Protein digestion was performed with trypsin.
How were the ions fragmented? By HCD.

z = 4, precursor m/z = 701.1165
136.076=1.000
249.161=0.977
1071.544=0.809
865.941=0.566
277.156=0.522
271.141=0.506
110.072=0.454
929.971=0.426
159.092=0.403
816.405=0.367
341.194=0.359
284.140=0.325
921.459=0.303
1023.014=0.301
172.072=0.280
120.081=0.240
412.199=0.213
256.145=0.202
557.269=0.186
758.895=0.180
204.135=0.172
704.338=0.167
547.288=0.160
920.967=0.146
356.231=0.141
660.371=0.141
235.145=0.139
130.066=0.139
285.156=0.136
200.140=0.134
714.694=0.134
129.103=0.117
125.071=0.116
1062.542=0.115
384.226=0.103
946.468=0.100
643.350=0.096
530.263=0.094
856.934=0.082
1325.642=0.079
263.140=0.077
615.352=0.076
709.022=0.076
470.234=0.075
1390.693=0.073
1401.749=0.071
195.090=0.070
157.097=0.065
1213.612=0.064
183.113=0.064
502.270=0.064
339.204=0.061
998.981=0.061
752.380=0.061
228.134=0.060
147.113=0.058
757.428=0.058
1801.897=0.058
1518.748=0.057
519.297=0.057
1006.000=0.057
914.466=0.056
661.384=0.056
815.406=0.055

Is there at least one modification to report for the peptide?
No, none.

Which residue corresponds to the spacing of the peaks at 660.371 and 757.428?
A gap of 97.057 fits proline (P), residue mass 97.053.

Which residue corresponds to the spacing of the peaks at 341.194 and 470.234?
Delta = 129.040; match: glutamate (E) (residue mass 129.043).

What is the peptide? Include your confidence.
IYVGNLPWQVDDSRLVELFSEHGK (high, 90%)

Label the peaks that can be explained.
Imm-H at 110.072, Imm-F at 120.081, y1-18 at 129.103, Imm-Y at 136.076, y1 at 147.113, internal-VG at 157.097, Imm-W at 159.092, internal-GN at 172.072, internal-HG at 195.090, internal-NL-28 at 200.140, y2 at 204.135, internal-NL at 228.134, internal-YV-28 at 235.145, a2 at 249.161, internal-PW-28 at 256.145, internal-YV at 263.140, internal-VGN at 271.141, b2 at 277.156, internal-PW at 284.140, internal-GNL at 285.156, y3 at 341.194, internal-VGNL at 384.226, internal-PWQ at 412.199, y4 at 470.234, a5 at 519.297, b5-17 at 530.263, b5 at 547.288, y5 at 557.269, b6-17 at 643.350, b6 at 660.371, y6 at 704.338, y18(3+) at 714.694, b7 at 757.428, y13(2+) at 758.895, y14(2+) at 816.405, y15-18(2+) at 856.934, y15(2+) at 865.941, y16-18(2+) at 920.967, y16-17(2+) at 921.459, y16(2+) at 929.971, y8 at 946.468, y17(2+) at 1023.014, y18-18(2+) at 1062.542, y21(2+) at 1213.612, y12 at 1401.749

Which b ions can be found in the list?
b2, b5, b6 and b7.

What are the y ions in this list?
y1, y2, y3, y4, y5, y6, y8, y12, y13, y14, y15, y16, y17, y18 and y21.